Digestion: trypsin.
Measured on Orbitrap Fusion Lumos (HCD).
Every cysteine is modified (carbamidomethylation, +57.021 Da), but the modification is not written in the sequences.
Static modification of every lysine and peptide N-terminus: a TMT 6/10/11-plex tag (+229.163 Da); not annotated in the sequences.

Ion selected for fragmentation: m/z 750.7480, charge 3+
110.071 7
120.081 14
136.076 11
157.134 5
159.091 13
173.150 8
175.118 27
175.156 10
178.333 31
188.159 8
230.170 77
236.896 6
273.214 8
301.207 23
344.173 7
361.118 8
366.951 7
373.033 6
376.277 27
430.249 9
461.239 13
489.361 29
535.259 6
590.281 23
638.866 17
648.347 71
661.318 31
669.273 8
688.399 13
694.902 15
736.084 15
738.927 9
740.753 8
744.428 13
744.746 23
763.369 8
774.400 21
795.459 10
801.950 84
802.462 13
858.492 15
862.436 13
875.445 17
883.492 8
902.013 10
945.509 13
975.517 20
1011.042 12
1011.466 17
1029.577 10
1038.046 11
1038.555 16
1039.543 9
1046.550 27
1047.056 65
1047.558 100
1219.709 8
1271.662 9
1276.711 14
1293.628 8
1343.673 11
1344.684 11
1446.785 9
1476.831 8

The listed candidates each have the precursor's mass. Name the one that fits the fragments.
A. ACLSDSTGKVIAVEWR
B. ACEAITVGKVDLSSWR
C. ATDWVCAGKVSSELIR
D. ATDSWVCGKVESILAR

Answer: B, ACEAITVGKVDLSSWR. b and y ions with a match: 7 for A, 26 for B, 4 for C and 5 for D.

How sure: 0.99
Fragment annotation:
b11^2 801.95
intact tag 230.17
y5 648.35
b4 661.32
y1 175.12
b1 301.21
b3 590.28
prec-H2O^3 744.75
b5 774.40
y15^2 975.52
y9^2 638.87
b6 875.45
b15^2 1038.56
b9^2 694.90
b12^2 858.49
y9 1276.71
Imm-W 159.09
b2 461.24
b10^2 744.43
y10^2 688.40
b14^2 945.51
y7 862.44
y12^2 795.46
b15-H2O^2 1029.58
b13^2 902.01
y11^2 738.93
a1 273.21
y11 1476.83
internal CEA 361.12
y8 1219.71
y6 763.37
y2-NH3 344.17
y4 535.26